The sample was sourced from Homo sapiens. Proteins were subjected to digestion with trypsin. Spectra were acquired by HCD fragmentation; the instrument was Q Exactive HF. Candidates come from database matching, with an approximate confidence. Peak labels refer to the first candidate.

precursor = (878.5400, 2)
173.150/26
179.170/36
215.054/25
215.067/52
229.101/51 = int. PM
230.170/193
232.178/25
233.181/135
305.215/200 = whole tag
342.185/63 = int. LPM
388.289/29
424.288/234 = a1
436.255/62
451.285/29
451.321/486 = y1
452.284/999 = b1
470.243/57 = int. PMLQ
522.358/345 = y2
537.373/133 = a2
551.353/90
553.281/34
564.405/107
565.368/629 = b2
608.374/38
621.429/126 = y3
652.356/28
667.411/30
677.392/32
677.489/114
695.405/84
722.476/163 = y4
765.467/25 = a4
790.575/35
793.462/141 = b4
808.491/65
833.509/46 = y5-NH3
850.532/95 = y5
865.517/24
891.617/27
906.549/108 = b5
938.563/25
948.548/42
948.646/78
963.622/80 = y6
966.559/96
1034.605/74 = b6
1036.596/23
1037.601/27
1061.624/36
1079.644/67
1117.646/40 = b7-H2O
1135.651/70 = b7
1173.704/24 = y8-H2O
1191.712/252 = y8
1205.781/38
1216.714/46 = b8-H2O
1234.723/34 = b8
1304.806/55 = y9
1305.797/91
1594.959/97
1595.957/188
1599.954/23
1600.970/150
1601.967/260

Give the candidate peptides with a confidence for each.
[TMTpro]-FLPMLQTVAK[TMTpro], probability 0.99

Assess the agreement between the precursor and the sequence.
Calc. m/z 878.5380, error +2.3 ppm.